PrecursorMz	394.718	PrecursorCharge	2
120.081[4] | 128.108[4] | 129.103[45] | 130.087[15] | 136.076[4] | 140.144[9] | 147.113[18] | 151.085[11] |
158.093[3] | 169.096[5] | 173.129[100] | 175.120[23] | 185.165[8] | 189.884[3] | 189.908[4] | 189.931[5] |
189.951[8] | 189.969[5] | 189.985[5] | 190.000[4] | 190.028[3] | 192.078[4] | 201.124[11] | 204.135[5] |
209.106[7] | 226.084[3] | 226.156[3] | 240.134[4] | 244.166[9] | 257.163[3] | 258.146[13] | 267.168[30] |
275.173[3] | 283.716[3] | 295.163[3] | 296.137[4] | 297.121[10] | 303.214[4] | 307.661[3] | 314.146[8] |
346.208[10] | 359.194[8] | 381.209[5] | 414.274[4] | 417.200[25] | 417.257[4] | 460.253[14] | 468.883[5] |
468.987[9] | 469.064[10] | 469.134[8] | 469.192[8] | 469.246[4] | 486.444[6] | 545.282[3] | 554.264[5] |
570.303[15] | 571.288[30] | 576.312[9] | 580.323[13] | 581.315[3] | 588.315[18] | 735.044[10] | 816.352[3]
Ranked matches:
- SLQNAQK, secure, 99%
Elemental formula: C32H57N11O12
Share of listed intensity explained: 45%
Cleavages seen: 5 of 6
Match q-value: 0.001
From protein: Structural maintenance of chromosomes protein 1A (SMC1A, Q14683)
Species: Homo sapiens
Order not fixed by the main ion series: S1-L2
What each peak is:
120.081[4] <?> | 128.108[4] <?> | 129.103[45] <y1-H2O> | 130.087[15] <y1-NH3> | 136.076[4] <?> | 140.144[9] <?> | 147.113[18] <y1> | 151.085[11] <?> |
158.093[3] <?> | 169.096[5] <?> | 173.129[100] <a2> | 175.120[23] <?> | 185.165[8] <?> | 189.884[3] <?> | 189.908[4] <?> | 189.931[5] <?> |
189.951[8] <?> | 189.969[5] <?> | 189.985[5] <?> | 190.000[4] <?> | 190.028[3] <?> | 192.078[4] <?> | 201.124[11] <b2> | 204.135[5] <?> |
209.106[7] <?> | 226.084[3] <?> | 226.156[3] <?> | 240.134[4] <?> | 244.166[9] <?> | 257.163[3] <y2-H2O> | 258.146[13] <y2-NH3> | 267.168[30] <?> |
275.173[3] <y2> | 283.716[3] <?> | 295.163[3] <?> | 296.137[4] <?> | 297.121[10] <?> | 303.214[4] <?> | 307.661[3] <?> | 314.146[8] <QNA internal> |
346.208[10] <y3> | 359.194[8] <?> | 381.209[5] <?> | 414.274[4] <?> | 417.200[25] <?> | 417.257[4] <?> | 460.253[14] <y4> | 468.883[5] <?> |
468.987[9] <?> | 469.064[10] <?> | 469.134[8] <?> | 469.192[8] <?> | 469.246[4] <?> | 486.444[6] <?> | 545.282[3] <?> | 554.264[5] <?> |
570.303[15] <?> | 571.288[30] <y5-NH3> | 576.312[9] <?> | 580.323[13] <?> | 581.315[3] <?> | 588.315[18] <y5> | 735.044[10] <?> | 816.352[3] <?>

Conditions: Biological source: Homo sapiens. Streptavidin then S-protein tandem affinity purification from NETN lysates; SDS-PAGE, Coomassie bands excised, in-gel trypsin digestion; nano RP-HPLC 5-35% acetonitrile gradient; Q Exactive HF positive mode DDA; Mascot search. Recorded for this sample: strain: HEK293T; material: cells; genotype: SFB tag knock-in at endogenous RIF1 N-terminus; treatment: bait: SFB-RIF1; extract: chromatin fraction, tandem affinity purification. Peptides were generated by digestion with trypsin. The spectra come from Q Exactive HF, and fragmentation was by HCD.